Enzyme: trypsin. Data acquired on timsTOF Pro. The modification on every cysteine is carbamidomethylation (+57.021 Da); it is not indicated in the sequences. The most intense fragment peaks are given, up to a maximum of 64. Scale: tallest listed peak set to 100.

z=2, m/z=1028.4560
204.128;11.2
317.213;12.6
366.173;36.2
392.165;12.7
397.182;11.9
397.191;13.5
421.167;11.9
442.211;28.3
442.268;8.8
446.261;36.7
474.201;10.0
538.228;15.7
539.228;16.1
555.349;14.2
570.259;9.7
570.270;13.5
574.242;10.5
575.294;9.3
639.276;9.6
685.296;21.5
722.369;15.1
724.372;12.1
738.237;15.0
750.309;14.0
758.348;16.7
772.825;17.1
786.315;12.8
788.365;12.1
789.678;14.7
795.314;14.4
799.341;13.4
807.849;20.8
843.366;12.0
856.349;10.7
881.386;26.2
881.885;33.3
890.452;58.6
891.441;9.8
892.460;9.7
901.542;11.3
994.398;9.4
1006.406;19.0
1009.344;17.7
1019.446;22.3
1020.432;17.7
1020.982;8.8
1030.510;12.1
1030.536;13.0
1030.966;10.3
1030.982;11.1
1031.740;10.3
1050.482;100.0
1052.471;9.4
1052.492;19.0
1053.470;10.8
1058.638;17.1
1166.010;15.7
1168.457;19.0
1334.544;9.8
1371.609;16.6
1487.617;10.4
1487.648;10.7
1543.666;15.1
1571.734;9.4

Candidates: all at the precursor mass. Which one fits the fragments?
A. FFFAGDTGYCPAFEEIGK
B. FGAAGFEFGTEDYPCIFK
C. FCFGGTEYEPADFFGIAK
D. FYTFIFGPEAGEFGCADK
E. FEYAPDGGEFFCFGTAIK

A

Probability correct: 99%
Annotated peaks:
* 1050.482 = y(9)
* 890.452 = y(8)
* 446.261 = y(4)
* 881.885 = y(16)++ isotope
* 442.211 = b(3)
* 881.386 = y(16)++
* 1019.446 = p-H2O++
* 685.296 = b(6)
* 807.849 = y(15)++
* 1006.406 = b(9)
* 1371.609 = y(12)
* 722.369 = y(6)
* 1543.666 = y(14)
* 570.270 = b(5)
* 799.341 = y(15)-NH3++
* 317.213 = y(3)
* 843.366 = b(8)
* 1334.544 = b(12)
* 575.294 = y(5)